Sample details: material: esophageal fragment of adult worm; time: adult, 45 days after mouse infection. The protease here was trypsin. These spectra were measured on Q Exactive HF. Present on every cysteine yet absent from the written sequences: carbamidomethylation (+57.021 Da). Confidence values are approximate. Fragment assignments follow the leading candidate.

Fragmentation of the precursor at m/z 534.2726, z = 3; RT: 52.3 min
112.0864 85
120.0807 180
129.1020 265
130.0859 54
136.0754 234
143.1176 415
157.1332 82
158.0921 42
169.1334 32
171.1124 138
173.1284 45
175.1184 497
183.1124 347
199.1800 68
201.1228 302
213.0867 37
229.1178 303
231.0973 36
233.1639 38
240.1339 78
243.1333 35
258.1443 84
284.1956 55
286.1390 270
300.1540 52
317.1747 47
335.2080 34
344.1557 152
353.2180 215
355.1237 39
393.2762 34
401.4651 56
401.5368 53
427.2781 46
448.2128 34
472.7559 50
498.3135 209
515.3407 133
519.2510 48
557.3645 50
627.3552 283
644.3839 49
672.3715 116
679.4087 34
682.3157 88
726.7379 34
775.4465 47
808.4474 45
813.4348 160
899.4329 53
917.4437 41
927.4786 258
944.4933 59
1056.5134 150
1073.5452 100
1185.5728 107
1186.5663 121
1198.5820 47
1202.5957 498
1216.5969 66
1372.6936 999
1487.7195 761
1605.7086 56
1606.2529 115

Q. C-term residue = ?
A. Residue: arginine (R).

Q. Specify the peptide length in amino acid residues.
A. Its length is 13 residues.

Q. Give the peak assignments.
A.
y1 175.1184
y4 515.3407
y5 644.3839
y7²⁺ 472.7559
y8 1073.5452
y9 1202.5957
y11 1372.6936
y12 1487.7195
b2 229.1178
b3 286.1390
y1-NH3 158.0921
y3-NH3 427.2781
y4-NH3 498.3135
y5-NH3 627.3552
y6-NH3 813.4348
y7-NH3 927.4786
y8-NH3 1056.5134
y9-NH3 1185.5728
a2 201.1228
a3 258.1443
internal-GI-CO 143.1176
internal-GI 171.1124
internal-IE 243.1333
internal-GIE 300.1540
immonium R-NH3 112.0864
y9-NH3 isotope 1186.5663

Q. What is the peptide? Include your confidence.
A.
1. LDGIEENWEALRR, 0.99

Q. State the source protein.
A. Spectrin beta chain (A0A3Q0KNV9), residues 1149 to 1161.

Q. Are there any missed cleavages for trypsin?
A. The sequence shows 1: after R12.

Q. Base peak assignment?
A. The ion observed at m/z 1372.6936 is y11. It represents the last 11 residues (GIEENWEALRR), charge 1+.

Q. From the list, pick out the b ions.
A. b2 and b3.